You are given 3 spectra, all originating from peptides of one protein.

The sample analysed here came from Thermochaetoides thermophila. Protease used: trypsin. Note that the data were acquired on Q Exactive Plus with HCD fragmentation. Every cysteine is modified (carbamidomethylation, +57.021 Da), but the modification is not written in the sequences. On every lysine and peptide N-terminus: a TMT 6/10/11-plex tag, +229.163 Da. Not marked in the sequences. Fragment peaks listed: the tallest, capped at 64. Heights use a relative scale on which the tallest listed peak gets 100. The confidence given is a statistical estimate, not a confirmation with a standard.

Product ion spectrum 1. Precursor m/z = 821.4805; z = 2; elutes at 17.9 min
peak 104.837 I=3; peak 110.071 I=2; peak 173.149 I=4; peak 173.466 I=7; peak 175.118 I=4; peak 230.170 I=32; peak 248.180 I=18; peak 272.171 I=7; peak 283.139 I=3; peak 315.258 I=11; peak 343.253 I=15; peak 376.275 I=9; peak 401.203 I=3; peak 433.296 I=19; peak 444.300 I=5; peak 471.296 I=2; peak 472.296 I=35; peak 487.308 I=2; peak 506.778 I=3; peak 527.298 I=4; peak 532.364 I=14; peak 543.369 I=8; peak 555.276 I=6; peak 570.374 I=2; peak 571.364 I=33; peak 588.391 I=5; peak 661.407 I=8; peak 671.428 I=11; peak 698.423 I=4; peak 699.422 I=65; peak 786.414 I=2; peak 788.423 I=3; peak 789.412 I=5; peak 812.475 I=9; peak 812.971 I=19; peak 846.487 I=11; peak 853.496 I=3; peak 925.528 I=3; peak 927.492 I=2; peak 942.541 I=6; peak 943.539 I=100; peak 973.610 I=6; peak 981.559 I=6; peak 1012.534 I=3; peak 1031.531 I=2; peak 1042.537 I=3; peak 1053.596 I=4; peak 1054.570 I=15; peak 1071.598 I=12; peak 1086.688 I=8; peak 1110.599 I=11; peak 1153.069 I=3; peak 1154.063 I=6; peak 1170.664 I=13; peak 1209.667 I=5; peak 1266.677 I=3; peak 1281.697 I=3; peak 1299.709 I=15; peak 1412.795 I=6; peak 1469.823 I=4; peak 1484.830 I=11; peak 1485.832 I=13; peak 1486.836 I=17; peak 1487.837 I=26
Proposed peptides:
#1 IEVQPGQEVGK [high]
Fragment assignments: {"230.170": "whole tag", "283.139": "internal-QPG", "315.258": "a1", "343.253": "b1", "376.275": "y1", "433.296": "y2", "444.300": "a2", "472.296": "b2", "527.298": "y8-H2O 2+", "532.364": "y3", "543.369": "a3", "571.364": "b3", "661.407": "y4", "671.428": "a4", "699.422": "b4", "812.475": "p-H2O 2+", "812.971": "p-NH3 2+", "846.487": "y6", "853.496": "b6", "925.528": "y7-H2O", "943.539": "y7", "981.559": "b7", "1053.596": "y8-H2O", "1054.570": "y8-NH3", "1071.598": "y8", "1110.599": "b8", "1170.664": "y9", "1209.667": "b9", "1266.677": "b10", "1281.697": "y10-H2O", "1299.709": "y10"}

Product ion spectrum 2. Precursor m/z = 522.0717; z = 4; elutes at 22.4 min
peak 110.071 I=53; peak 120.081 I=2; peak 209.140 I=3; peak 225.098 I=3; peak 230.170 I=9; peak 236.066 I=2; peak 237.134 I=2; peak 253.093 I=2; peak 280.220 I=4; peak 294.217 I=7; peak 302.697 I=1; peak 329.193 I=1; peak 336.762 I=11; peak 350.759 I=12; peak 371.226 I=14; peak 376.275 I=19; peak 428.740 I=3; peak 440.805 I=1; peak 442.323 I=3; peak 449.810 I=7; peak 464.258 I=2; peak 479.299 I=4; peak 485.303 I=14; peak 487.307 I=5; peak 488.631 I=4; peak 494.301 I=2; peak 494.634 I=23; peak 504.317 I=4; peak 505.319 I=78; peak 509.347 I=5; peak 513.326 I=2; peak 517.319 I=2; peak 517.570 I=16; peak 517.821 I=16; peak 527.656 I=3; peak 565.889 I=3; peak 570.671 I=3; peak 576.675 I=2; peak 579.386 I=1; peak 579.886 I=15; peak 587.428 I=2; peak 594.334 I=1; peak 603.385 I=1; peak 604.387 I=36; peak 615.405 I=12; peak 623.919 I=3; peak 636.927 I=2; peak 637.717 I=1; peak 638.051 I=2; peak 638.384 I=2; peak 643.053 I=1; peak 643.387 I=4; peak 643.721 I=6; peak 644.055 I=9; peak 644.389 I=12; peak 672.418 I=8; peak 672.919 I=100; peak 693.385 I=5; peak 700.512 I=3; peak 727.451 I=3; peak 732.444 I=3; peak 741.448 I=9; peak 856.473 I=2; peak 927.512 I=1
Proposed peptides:
#1 KIPTFLADHVEK [high]
Fragment assignments: {"110.071": "imm. H", "120.081": "imm. F", "209.140": "internal-HV-CO", "225.098": "internal-DH-CO", "230.170": "whole tag", "237.134": "internal-HV", "253.093": "internal-DH", "294.217": "b1 2+", "302.697": "y3 2+", "350.759": "b2 2+", "371.226": "y4 2+", "376.275": "y1", "428.740": "y5 2+", "440.805": "b4-H2O 2+", "449.810": "b4 2+", "464.258": "y6 2+", "487.307": "y2-H2O", "494.634": "b9 3+", "505.319": "y2", "517.570": "p-H2O 4+", "517.821": "p-NH3 4+", "527.656": "b10 3+", "570.671": "b11 3+", "579.886": "b6 2+", "587.428": "b1", "594.334": "y8 2+", "604.387": "y3", "615.405": "b7 2+", "672.919": "b8 2+", "693.385": "y10 2+", "700.512": "b2", "732.444": "b9-H2O 2+", "741.448": "y4", "856.473": "y5", "927.512": "y6"}

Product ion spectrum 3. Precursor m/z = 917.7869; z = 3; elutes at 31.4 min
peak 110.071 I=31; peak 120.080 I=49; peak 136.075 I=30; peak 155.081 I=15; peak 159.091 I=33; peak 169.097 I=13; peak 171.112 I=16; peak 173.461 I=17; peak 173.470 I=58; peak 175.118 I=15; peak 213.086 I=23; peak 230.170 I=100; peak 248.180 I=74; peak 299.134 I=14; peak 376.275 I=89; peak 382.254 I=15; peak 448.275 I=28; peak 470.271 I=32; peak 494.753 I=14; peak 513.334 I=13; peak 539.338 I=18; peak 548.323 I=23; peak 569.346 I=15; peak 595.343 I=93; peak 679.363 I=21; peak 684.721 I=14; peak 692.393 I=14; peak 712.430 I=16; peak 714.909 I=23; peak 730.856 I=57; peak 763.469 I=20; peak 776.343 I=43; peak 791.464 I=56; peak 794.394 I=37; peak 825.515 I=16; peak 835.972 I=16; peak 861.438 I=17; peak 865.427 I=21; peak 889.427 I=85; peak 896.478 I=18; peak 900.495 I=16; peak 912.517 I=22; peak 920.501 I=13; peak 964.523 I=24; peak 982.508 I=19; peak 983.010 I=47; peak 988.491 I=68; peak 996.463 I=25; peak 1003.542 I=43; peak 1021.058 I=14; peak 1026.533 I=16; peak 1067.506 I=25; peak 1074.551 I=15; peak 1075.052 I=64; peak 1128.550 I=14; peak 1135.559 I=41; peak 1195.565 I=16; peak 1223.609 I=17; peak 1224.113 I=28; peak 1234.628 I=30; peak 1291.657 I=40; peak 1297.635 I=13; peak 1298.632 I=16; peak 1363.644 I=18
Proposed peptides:
#1 CEEAGIVFVGPPAQAMADMGDK [high]
Fragment assignments: {"120.080": "imm. F", "230.170": "whole tag", "376.275": "y1", "548.323": "y3", "679.363": "y4", "730.856": "y12 2+", "776.343": "b5", "794.394": "y5", "861.438": "a6", "865.427": "y6", "889.427": "b6", "988.491": "b7", "996.463": "y7", "1067.506": "y8", "1135.559": "b8", "1195.565": "y9", "1234.628": "b9", "1291.657": "b10", "1363.644": "y11"}

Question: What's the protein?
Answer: Acetyl-CoA hydrolase (CTHT_0015140, G0S1X1, Chaetomium thermophilum).